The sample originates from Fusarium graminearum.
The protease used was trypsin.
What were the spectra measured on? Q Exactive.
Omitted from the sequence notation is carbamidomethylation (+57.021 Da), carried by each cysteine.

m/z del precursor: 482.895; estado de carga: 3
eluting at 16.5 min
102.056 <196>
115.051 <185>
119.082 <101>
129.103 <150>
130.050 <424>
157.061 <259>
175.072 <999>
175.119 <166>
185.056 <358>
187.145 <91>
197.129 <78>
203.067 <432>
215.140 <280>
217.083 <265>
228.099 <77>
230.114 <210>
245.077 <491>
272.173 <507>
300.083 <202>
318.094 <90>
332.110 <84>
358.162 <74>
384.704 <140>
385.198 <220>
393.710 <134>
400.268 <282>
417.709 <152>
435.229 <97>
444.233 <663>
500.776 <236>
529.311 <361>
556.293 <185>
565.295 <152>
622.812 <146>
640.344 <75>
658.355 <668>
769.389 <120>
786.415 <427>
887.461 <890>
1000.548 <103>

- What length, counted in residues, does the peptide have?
  12 residues long.

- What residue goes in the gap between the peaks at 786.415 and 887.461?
  Gap of 101.046 observed, consistent with residue mass 101.048 for threonine (T).

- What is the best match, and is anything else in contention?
  * DSDEITQEEKPR (99%)

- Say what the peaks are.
  102.06 is imm. E, 175.07 is a2, 175.12 is y1, 185.06 is b2-H2O, 187.15 is int(IT-CO), 197.13 is int(IT-H2O), 203.07 is b2, 215.14 is int(IT), 217.08 is int(DE-CO), 230.11 is int(TQ), 245.08 is int(DE), 272.17 is y2, 300.08 is b3-H2O, 318.09 is b3, 332.11 is int(SDE), 358.16 is int(DEI), 384.70 is y6-H2O++, 385.20 is y6-NH3++, 393.71 is y6++, 400.27 is y3, 435.23 is y7-H2O++, 444.23 is y7++, 500.78 is y8++, 529.31 is y4, 556.29 is y9-H2O++, 565.30 is y9++, 622.81 is y10++, 640.34 is y5-H2O, 658.36 is y5, 769.39 is y6-NH3, 786.42 is y6, 887.46 is y7, 1000.55 is y8

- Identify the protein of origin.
  Uncharacterized protein (MDCFG202_LOCUS142915, A0A2H3FLR0, Gibberella zeae), residues 93 to 104 (other genes whose proteins hold it: 1).

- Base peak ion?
  Peak m/z 175.072 -> a2: the first 2 residues (DS), charge 1+, minus CO.

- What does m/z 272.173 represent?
  The peak at m/z 272.173 is y2: the last 2 residues (PR), charge 1+.